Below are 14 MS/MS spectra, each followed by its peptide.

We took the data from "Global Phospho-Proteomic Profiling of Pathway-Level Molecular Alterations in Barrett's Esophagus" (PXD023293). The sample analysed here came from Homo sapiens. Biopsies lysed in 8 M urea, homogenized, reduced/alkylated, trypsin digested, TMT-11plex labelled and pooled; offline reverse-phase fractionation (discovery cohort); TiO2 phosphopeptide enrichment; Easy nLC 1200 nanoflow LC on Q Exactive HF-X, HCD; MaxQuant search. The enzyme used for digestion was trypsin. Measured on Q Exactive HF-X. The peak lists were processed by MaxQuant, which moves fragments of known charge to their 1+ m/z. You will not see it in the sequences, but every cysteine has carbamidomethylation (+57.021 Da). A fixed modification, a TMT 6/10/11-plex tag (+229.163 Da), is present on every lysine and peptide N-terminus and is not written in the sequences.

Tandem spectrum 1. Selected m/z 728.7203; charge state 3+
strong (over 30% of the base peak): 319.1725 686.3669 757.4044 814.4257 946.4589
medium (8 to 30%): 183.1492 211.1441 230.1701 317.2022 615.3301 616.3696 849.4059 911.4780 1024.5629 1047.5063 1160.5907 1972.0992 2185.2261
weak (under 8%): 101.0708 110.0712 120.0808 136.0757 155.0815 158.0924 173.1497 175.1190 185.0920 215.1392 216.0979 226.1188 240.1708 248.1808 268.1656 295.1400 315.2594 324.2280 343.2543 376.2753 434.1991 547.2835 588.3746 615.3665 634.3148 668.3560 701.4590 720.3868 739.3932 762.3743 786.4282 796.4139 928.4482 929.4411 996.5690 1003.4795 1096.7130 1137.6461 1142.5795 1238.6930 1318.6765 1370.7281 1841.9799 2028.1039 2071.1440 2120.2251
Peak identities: {"175.1190": "y1 +R", "319.1725": "y3 +GS", "434.1991": "y4 +D", "547.2835": "y5 +L", "634.3148": "y6 +S", "762.3743": "y7 +Q", "849.4059": "y8 +S", "946.4589": "y9 +P", "1047.5063": "y10 +T", "1160.5907": "y11 +L", "1370.7281": "y13 +PL", "317.2022": "b1 +S", "615.3301": "b5", "686.3669": "b6 +A", "757.4044": "b7 +A", "814.4257": "b8 +G", "911.4780": "b9 +P", "1024.5629": "b10 +L", "1137.6461": "b11 +L", "1238.6930": "b12 +T", "158.0924": "y1-NH3", "928.4482": "y9-H2O", "929.4411": "y9-NH3", "1142.5795": "y11-H2O", "668.3560": "b6-H2O", "739.3932": "b7-H2O", "796.4139": "b8-H2O", "786.4282": "a8", "996.5690": "a10", "155.0815": "internal GP", "183.1492": "internal PL-CO", "185.0920": "internal PS", "211.1441": "internal PL", "215.1392": "internal LT", "216.0979": "internal SQ", "226.1188": "internal AGP", "268.1656": "internal GPL", "324.2280": "internal PLL", "101.0708": "imm(Q)", "230.1701": "whole tag"}
Peptide: SPSGGAAGPLLTPSQSLDGSR
P(correct): 99%
Not ruled out: -
Mods: only the fixed ones
Bond coverage: 16 of 20
Source protein: BTB/POZ domain-containing protein KCTD12 (KCTD12, Q96CX2)
Protein positions: 185-205

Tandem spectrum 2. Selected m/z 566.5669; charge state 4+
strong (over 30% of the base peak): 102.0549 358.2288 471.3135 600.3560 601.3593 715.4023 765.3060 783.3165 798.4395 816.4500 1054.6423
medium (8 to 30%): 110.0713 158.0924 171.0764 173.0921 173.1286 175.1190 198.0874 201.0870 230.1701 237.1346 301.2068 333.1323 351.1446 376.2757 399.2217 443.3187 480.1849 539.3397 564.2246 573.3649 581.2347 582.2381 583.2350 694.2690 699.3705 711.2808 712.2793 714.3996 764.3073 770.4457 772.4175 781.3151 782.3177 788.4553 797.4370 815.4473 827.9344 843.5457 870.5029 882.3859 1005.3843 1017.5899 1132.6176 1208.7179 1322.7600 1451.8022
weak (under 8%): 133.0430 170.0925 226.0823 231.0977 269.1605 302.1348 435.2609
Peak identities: {"376.2757": "y1 +K", "539.3397": "y2 +Y", "699.3705": "y3 +C", "843.5457": "b3 +KQQ", "1054.6423": "b5 +PN", "1208.7179": "b7 +PG", "1322.7600": "b8 +N", "1451.8022": "b9 +E", "102.0549": "imm(E)", "133.0430": "imm(C(cam))", "230.1701": "whole tag"}
Peptide: KQQPNPGNELCYK
P(correct): 90%
Not ruled out: -
Mods: only the fixed ones
Bond coverage: 8 of 12
Source protein: Tubulin--tyrosine ligase-like protein 12 (TTLL12, Q14166)
Protein positions: 88-100

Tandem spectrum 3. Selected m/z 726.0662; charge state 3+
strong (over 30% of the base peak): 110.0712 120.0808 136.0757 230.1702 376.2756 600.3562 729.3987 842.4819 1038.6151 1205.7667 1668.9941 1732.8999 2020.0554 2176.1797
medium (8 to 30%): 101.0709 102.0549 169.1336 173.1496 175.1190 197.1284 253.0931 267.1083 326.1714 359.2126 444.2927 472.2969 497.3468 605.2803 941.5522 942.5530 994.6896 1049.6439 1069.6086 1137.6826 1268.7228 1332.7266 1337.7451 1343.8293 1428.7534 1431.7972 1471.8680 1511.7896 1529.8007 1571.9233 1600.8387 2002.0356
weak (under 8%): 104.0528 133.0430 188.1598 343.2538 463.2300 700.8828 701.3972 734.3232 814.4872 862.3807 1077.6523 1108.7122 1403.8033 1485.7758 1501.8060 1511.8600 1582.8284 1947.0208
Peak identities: {"175.1190": "y1 +R", "444.2927": "y4 +VIG", "1571.9233": "y11", "605.2803": "b3 +MED", "734.3232": "b4 +E", "862.3807": "b5 +Q", "1332.7266": "b7 +LK", "1431.7972": "b8 +V", "1732.8999": "b10 +WD", "1600.8387": "b9-NH3", "1403.8033": "a8", "2176.1797": "precursor", "101.0709": "imm(Q)", "102.0549": "imm(E)", "104.0528": "imm(M)", "230.1702": "whole tag"}
Peptide: MEDEQLKVWDVIGR
P(correct): 90%
Not ruled out: -
Mods: only the fixed ones
Bond coverage: 7 of 13
Source protein: Copper chaperone for superoxide dismutase (CCS, O14618)
Protein positions: 183-196

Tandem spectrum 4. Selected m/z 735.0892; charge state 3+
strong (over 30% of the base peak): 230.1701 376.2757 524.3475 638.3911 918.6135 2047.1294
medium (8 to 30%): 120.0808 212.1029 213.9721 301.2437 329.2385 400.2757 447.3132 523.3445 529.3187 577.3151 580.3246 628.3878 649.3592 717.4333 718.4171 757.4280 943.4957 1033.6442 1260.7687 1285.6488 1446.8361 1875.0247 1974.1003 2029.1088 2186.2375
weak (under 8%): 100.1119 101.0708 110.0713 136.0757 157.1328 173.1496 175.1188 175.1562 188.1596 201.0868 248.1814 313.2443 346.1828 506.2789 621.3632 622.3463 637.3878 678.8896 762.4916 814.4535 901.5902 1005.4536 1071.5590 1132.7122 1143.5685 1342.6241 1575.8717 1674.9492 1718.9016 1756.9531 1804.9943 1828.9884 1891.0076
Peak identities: {"376.2757": "y1 +K", "447.3132": "y2 +A", "918.6135": "y4 +NK", "1033.6442": "y5 +D", "1132.7122": "y6 +V", "1260.7687": "y7 +Q", "1446.8361": "y9 +GE", "1575.8717": "y10 +E", "1674.9492": "y11 +V", "1875.0247": "y13 +AE", "329.2385": "b1 +V", "400.2757": "b2 +A", "529.3187": "b3 +E", "628.3878": "b4 +V", "757.4280": "b5 +E", "814.4535": "b6 +G", "943.4957": "b7 +E", "1071.5590": "b8 +Q", "1285.6488": "b10 +VD", "1756.9531": "b12 +NK", "901.5902": "y4-NH3", "301.2437": "a1", "101.0708": "imm(Q)", "230.1701": "whole tag"}
Peptide: VAEVEGEQVDNKAK
P(correct): 99%
Not ruled out: -
Mods: only the fixed ones
Bond coverage: 12 of 13
Source protein: Mitochondrial proton/calcium exchanger protein (LETM1, O95202)
Protein positions: 452-465

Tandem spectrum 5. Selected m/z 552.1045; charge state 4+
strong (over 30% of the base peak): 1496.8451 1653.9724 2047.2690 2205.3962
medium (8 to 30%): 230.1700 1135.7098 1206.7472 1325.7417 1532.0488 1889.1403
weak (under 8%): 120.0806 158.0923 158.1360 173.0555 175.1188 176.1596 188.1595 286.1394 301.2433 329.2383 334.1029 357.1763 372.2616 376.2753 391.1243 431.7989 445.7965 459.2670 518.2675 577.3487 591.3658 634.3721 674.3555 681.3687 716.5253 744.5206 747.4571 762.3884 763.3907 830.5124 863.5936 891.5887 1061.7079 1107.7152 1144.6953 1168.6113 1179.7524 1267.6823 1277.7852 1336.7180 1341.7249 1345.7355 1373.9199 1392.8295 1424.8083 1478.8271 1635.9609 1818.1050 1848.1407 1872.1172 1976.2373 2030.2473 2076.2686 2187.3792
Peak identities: {"376.2753": "y1 +K", "591.3658": "y3 +NT", "1061.7079": "y5 +LK", "1532.0488": "y7 +LK", "674.3555": "b4", "1144.6953": "b6 +LK", "2205.3962": "precursor", "230.1700": "whole tag"}
Peptide: SLEDLKLKNTK
P(correct): 90%
Not ruled out: -
Mods: only the fixed ones
Bond coverage: 4 of 10
Source protein: Desmoplakin (DSP, P15924)
Protein positions: 1023-1033

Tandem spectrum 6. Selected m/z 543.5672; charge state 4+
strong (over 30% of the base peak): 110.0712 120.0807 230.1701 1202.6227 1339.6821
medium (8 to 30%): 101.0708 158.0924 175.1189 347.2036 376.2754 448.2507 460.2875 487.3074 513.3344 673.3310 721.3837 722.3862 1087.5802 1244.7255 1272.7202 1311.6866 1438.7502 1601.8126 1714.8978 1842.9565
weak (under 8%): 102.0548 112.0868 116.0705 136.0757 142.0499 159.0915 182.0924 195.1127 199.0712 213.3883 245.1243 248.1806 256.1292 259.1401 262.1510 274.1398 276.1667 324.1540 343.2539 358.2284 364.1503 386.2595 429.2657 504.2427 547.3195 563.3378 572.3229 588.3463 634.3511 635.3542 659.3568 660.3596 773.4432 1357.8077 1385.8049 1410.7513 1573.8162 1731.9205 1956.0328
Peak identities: {"376.2754": "y1 +K", "513.3344": "y2 +H", "358.2284": "b1 +Q", "429.2657": "b2 +A", "673.3310": "b4 +DE", "1272.7202": "b7 +IEK", "1385.8049": "b8 +I", "1244.7255": "a7", "1357.8077": "a8", "101.0708": "imm(Q)", "102.0548": "imm(E)", "110.0712": "imm(H)", "230.1701": "whole tag"}
Peptide: QADEIEKILCHK
P(correct): 99%
Not ruled out: -
Mods: only the fixed ones
Bond coverage: 7 of 11
Source protein: Actin-related protein 2/3 complex subunit 4 (ARPC4, P59998)
Protein positions: 78-89

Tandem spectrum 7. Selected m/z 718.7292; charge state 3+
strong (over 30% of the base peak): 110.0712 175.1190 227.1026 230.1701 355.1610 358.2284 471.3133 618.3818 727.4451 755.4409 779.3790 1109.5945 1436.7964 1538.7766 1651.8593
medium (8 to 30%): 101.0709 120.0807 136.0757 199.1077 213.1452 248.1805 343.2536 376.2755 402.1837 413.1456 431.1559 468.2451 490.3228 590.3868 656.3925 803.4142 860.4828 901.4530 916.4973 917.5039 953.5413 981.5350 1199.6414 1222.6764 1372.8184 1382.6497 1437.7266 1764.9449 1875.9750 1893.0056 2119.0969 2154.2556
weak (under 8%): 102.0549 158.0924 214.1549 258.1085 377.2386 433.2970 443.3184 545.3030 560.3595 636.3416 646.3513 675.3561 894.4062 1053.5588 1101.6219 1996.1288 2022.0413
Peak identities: {"175.1190": "y1 +R", "803.4142": "y7", "916.4973": "y8 +L", "1053.5588": "y9 +H", "343.2536": "b1 +I", "656.3925": "b4 +AQN", "860.4828": "b6 +FG", "1101.6219": "b8 +LQ", "158.0924": "y1-NH3", "981.5350": "b16-H2O++", "101.0709": "imm(Q)", "110.0712": "imm(H)", "120.0807": "imm(F)", "230.1701": "whole tag"}
Peptide: IAQNFGLQHLSSGHFLR
P(correct): 85%
Not ruled out: -
Mods: only the fixed ones
Bond coverage: 7 of 16
Source protein: Adenylate kinase 4, mitochondrial (AK4, P27144)
Protein positions: 25-41

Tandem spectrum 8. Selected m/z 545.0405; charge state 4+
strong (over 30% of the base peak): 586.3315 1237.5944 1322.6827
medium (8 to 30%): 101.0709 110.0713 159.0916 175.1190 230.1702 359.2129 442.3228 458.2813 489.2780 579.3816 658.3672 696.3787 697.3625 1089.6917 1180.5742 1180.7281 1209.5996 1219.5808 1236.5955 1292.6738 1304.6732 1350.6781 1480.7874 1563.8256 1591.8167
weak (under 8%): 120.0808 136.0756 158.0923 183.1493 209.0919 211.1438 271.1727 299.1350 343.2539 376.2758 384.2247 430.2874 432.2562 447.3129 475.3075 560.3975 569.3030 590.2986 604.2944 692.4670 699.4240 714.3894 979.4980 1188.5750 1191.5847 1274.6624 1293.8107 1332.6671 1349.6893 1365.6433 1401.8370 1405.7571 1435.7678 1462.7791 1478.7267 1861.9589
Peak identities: {"175.1190": "y1 +R", "658.3672": "y5", "343.2539": "b1 +L", "442.3228": "b2 +V", "579.3816": "b3 +H", "692.4670": "b4 +L", "158.0923": "y1-NH3", "101.0709": "imm(Q)", "110.0713": "imm(H)", "159.0916": "imm(W)", "230.1702": "whole tag"}
Peptide: LVHLWSSDSHQPLWSR
P(correct): 90%
Not ruled out: -
Mods: only the fixed ones
Bond coverage: 6 of 15
Source protein: Echinoderm microtubule-associated protein-like 2 (EML2, O95834)
Protein positions: 400-415

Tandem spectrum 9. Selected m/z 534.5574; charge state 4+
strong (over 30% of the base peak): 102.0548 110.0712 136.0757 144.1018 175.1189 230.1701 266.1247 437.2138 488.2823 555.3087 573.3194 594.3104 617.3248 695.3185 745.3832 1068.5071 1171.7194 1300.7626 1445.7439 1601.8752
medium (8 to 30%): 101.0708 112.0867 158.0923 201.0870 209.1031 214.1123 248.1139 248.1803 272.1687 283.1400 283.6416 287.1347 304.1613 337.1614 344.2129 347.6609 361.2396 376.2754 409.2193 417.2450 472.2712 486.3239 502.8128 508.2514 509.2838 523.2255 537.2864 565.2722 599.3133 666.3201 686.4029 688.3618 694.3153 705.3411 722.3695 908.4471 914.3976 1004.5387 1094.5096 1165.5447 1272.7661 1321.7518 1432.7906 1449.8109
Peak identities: {"175.1189": "y1 +R", "272.1687": "y2 +P", "537.2864": "y4 +HQ", "594.3104": "y5 +G", "722.3695": "y6 +Q", "1321.7518": "y9 +KEI", "1449.8109": "y10 +Q", "344.2129": "b1 +N", "472.2712": "b2 +Q", "573.3194": "b3 +T", "686.4029": "b4 +L", "1171.7194": "b6 +QK", "1300.7626": "b7 +E", "158.0923": "y1-NH3", "705.3411": "y6-NH3", "1432.7906": "y10-NH3", "1272.7661": "a7", "101.0708": "imm(Q)", "102.0548": "imm(E)", "110.0712": "imm(H)", "112.0867": "imm(R-NH3)", "230.1701": "whole tag"}
Peptide: NQTLQKEIQGHQPR
P(correct): 99%
Not ruled out: -
Mods: only the fixed ones
Bond coverage: 12 of 13
Source protein: Spectrin beta chain, non-erythrocytic 1 (SPTBN1, Q01082)
Protein positions: 1527-1540

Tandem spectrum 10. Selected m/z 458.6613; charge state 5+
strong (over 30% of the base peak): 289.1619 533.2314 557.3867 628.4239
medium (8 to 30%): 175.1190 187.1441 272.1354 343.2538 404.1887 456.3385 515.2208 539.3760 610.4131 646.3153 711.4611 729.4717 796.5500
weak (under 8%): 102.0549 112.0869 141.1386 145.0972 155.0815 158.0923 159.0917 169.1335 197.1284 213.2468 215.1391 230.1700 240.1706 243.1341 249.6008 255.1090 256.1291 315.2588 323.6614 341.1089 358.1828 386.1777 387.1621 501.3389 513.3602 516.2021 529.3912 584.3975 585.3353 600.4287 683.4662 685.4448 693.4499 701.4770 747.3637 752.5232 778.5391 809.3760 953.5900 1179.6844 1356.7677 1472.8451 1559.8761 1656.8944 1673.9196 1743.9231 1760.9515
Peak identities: {"175.1190": "y1 +R", "585.3353": "y5", "953.5900": "y8 +LVR", "1179.6844": "y10 +PE", "1472.8451": "y12 +HR", "1559.8761": "y13 +S", "1673.9196": "y14 +N", "1760.9515": "y15 +S", "343.2538": "b1 +L", "158.0923": "y1-NH3", "1656.8944": "y14-NH3", "1743.9231": "y15-NH3", "315.2588": "a1", "501.3389": "a2", "102.0549": "imm(E)", "112.0869": "imm(R-NH3)", "159.0917": "imm(W)", "230.1700": "whole tag"}
Peptide: LWSNSHRPELVRPALER
P(correct): 90%
Not ruled out: -
Mods: only the fixed ones
Bond coverage: 9 of 16
Source protein: Aldo-keto reductase family 1 member C2 (AKR1C2, P52895)
Protein positions: 85-101

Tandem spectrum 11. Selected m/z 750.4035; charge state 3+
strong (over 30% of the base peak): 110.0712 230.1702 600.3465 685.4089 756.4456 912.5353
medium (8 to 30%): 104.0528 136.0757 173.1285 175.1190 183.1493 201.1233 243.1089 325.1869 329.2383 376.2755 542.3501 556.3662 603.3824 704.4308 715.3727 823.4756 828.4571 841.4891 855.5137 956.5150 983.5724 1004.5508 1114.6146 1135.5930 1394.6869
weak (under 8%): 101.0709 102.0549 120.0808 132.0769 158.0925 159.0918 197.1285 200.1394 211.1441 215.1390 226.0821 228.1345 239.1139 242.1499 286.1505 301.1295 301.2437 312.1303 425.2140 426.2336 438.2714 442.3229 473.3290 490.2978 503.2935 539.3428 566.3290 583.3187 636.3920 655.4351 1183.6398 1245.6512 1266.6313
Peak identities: {"175.1190": "y1 +R", "490.2978": "y4 +TLT", "603.3824": "y5 +I", "704.4308": "y6 +T", "841.4891": "y7 +H", "1004.5508": "y8 +Y", "1135.5930": "y9 +M", "1266.6313": "y10 +M", "1394.6869": "y12 +GA", "329.2383": "b1 +V", "442.3229": "b2 +L", "556.3662": "b3 +N", "685.4089": "b4 +E", "756.4456": "b5 +A", "855.5137": "b6 +V", "912.5353": "b7 +G", "983.5724": "b8 +A", "1114.6146": "b9 +M", "1245.6512": "b10 +M", "158.0925": "y1-NH3", "823.4756": "y7-H2O", "539.3428": "b3-NH3", "301.2437": "a1", "197.1285": "internal TI-H2O", "200.1394": "internal LN-CO", "215.1390": "internal TI", "228.1345": "internal LN", "239.1139": "internal HT", "301.1295": "internal YH", "102.0549": "imm(E)", "104.0528": "imm(M)", "110.0712": "imm(H)", "136.0757": "imm(Y)", "230.1702": "whole tag"}
Peptide: VLNEAVGAMMYHTITLTR
P(correct): 99%
Not ruled out: -
Mods: only the fixed ones
Bond coverage: 15 of 17
Source protein: C-terminal-binding protein 2 (CTBP2, P56545)
Protein positions: 72-89

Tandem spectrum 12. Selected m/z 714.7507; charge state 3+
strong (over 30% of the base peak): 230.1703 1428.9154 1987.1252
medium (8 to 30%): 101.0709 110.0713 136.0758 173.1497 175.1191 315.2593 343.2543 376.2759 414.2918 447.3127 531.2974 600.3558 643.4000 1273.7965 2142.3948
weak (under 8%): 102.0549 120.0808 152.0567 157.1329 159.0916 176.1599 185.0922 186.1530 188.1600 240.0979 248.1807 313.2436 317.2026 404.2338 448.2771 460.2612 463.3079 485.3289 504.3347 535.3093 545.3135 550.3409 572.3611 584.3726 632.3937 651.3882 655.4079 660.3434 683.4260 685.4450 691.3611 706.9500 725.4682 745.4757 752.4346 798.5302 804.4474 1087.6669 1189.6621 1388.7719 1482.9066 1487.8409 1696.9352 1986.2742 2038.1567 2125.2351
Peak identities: {"376.2759": "y1 +K", "447.3127": "y2 +A", "584.3726": "y3 +H", "655.4079": "y4 +A", "1482.9066": "y9", "317.2026": "b1 +S", "545.3135": "b3 +ID", "660.3434": "b4 +D", "1388.7719": "b8", "1487.8409": "b9 +V", "102.0549": "imm(E)", "110.0713": "imm(H)", "230.1703": "whole tag"}
Peptide: SIDDLEEKVAHAK
P(correct): 90%
Not ruled out: -
Mods: only the fixed ones
Bond coverage: 8 of 12

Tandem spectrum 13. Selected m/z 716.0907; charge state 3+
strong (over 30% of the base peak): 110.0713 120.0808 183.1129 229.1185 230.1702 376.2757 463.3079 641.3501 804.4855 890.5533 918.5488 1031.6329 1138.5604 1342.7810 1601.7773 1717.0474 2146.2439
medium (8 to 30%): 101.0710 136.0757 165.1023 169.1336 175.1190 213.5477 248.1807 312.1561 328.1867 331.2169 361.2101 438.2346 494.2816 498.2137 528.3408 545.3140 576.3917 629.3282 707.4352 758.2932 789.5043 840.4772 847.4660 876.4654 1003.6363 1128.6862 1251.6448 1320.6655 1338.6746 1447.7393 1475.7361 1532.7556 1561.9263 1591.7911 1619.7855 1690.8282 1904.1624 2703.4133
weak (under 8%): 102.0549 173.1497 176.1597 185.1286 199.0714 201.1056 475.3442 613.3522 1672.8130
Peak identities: {"376.2757": "y1 +K", "463.3079": "y2 +S", "576.3917": "y3 +L", "707.4352": "y4 +M", "804.4855": "y5 +P", "789.5043": "b3 +KMA", "918.5488": "b4 +E", "1031.6329": "b5 +L", "1128.6862": "b6 +P", "1342.7810": "b8 +VD", "890.5533": "a4", "1003.6363": "a5", "312.1561": "internal PVD", "102.0549": "imm(E)", "230.1702": "whole tag"}
Peptide: KMAELPVDPMLSK
P(correct): 95%
Not ruled out: -
Mods: only the fixed ones
Bond coverage: 9 of 12
Source protein: Pre-mRNA-splicing factor ATP-dependent RNA helicase DHX16 (DHX16, O60231)
Protein positions: 814-826

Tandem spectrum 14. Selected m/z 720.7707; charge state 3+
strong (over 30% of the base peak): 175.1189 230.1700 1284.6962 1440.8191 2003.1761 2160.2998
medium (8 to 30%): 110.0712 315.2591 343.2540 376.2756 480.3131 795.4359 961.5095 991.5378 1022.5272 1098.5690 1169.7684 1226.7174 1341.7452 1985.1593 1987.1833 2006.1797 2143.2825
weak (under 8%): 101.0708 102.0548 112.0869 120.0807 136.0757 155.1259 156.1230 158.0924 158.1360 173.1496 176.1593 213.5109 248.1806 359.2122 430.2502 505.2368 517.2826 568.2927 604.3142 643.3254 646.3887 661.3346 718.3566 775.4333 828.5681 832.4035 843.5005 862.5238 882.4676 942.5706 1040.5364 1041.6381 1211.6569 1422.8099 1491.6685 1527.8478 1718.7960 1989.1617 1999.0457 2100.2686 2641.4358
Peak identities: {"175.1189": "y1 +R", "505.2368": "y4 +TND", "991.5378": "y6 +KE", "343.2540": "b1 +L", "828.5681": "b3 +KQ", "1169.7684": "b6 +LID", "158.0924": "y1-NH3", "315.2591": "a1", "2160.2998": "precursor", "101.0708": "imm(Q)", "102.0548": "imm(E)", "112.0869": "imm(R-NH3)", "230.1700": "whole tag"}
Peptide: LKQLIDKETNDR
P(correct): 90%
Not ruled out: -
Mods: only the fixed ones
Bond coverage: 5 of 11
Source protein: Desmoplakin (DSP, P15924)
Protein positions: 1486-1497